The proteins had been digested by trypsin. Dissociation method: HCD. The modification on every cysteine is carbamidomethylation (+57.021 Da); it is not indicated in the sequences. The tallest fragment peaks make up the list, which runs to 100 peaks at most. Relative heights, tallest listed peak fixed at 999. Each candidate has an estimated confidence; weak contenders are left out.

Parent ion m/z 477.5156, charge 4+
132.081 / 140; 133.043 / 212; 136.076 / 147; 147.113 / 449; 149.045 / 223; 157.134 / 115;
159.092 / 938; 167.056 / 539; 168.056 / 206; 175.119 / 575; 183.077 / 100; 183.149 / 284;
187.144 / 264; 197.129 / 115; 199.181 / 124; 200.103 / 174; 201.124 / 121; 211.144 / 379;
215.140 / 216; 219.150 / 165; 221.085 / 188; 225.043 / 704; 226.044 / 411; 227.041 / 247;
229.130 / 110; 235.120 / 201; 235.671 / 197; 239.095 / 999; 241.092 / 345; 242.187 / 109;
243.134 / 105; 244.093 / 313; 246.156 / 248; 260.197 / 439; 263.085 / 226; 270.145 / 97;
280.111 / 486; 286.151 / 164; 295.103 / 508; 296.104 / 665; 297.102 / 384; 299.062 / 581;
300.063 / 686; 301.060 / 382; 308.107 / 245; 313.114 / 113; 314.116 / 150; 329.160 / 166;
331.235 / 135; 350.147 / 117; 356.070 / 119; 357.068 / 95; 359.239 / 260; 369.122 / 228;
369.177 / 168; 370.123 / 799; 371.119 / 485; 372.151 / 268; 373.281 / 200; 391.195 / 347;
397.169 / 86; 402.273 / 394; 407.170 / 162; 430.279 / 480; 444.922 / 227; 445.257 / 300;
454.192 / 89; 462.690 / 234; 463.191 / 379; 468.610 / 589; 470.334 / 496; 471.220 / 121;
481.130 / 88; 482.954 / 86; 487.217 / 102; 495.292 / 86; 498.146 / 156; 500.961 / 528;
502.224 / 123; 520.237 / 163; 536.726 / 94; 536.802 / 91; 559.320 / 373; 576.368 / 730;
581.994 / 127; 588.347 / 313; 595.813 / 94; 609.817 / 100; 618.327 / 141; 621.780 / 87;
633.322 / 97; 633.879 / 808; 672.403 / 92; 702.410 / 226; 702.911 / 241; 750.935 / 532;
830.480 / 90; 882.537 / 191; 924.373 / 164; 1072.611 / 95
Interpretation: CFVPHDLRPILEALAR
P(correct): 99%
Error: +4.5 ppm
Bond coverage: 12 of 15
Neutral mass: 1906.033 Da
Identified fragments: 133.043 = a(1) | 175.119 = y(1) | 229.130 = y(2)-NH3 | 246.156 = y(2) | 280.111 = a(2) | 308.107 = b(2) | 350.147 = internal PHD | 359.239 = y(3) | 407.170 = b(3) | 430.279 = y(4) | 468.610 = y(12) 3+ | 500.961 = y(13) 3+ | 559.320 = y(5) | 576.368 = y(10) 2+ | 609.817 = b(10)-NH3 2+ | 618.327 = b(10) 2+ | 633.879 = y(11) 2+ | 672.403 = y(6) | 702.410 = y(12) 2+ | 702.911 = y(12) 2+ iso1 | 750.935 = y(13) 2+ | 882.537 = y(8)